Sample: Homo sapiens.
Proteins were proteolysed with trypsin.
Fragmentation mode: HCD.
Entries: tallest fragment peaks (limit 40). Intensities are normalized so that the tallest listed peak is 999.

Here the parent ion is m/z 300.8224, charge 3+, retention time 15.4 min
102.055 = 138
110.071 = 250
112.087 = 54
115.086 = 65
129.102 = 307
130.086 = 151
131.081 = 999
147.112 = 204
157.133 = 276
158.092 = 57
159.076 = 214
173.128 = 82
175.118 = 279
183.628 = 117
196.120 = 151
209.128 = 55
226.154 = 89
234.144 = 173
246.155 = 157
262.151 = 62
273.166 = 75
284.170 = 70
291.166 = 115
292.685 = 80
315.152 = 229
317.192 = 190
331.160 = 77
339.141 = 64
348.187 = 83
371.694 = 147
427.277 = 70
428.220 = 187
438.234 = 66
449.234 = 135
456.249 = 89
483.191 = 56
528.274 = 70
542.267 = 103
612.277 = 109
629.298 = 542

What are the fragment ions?
imm. H (110.071), y1-18 (129.102), y1-17 (130.086), a2 (131.081), y1 (147.112), b2 (159.076), y2 (234.144), y3 (291.166), y6^2 (315.152), int SNH (339.141), y7^2 (371.694), y4 (428.220), y5 (542.267), y6-17 (612.277), y6 (629.298)

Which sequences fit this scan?
SAISNHGSK
How sure: 99%

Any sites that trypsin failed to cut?
No site was missed.

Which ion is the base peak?
The m/z 131.081 peak is a2, meaning the first 2 residues (SA), charge 1+, minus CO.

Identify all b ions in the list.
b2.